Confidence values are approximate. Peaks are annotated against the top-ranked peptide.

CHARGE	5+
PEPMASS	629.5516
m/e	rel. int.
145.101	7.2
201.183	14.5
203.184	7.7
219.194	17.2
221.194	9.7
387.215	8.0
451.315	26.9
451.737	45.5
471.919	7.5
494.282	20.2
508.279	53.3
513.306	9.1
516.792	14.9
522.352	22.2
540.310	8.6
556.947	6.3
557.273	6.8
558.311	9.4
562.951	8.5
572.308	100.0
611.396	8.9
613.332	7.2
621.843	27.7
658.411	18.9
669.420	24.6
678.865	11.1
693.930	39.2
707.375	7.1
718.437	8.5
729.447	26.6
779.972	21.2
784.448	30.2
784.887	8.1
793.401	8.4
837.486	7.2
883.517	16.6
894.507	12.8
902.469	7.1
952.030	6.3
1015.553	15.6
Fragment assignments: 451.315 [y1 +K[iTRAQ8plex]], 522.352 [y2 +A], 669.420 [y3 +F], 784.448 [y4 +D], 883.517 [y5 +V], 658.411 [y6^2 +K[iTRAQ8plex]], 693.930 [y7^2 +A], 729.447 [y8^2 +A], 779.972 [y9^2 +T], 837.486 [y10^2 +D], 894.507 [y12^2 +GG], 513.306 [b2 +[iTRAQ8plex]-AH], 387.215 [b4^2 +IM[Oxidation]], 902.469 [b5 +E], 451.737 [b5^2], 1015.553 [b6 +I], 508.279 [b6^2], 572.308 [b7^2 +Q], 621.843 [b8^2 +V], 678.865 [b9^2 +N], 707.375 [b10^2 +G], 793.401 [b12^2 +GD], 613.332 [b8-17^2], 784.887 [b12-17^2], 718.437 [int AK[iTRAQ8plex]VD]
Candidate sequences:
* [iTRAQ8plex]-AHIM[Oxidation]EIQVNGGDTAAK[iTRAQ8plex]VDFAK[iTRAQ8plex] (0.99)
Elemental formula: C117[13C]21H227N36[15N]3O41S
Error: +0.1 ppm
Backbone bonds with an ion: 18 of 20
Neutral mass: 3142.722 Da
Order taken from the database: A1-H2, I3-M4

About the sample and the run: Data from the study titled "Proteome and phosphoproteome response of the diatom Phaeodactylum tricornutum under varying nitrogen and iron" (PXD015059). Derived from Phaeodactylum tricornutum. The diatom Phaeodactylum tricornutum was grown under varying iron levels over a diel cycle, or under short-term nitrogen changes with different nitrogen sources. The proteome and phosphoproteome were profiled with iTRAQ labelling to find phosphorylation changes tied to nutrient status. Conditions of this sample: material: cells; fraction: fraction 4. The spectra were recorded on LTQ Orbitrap Velos.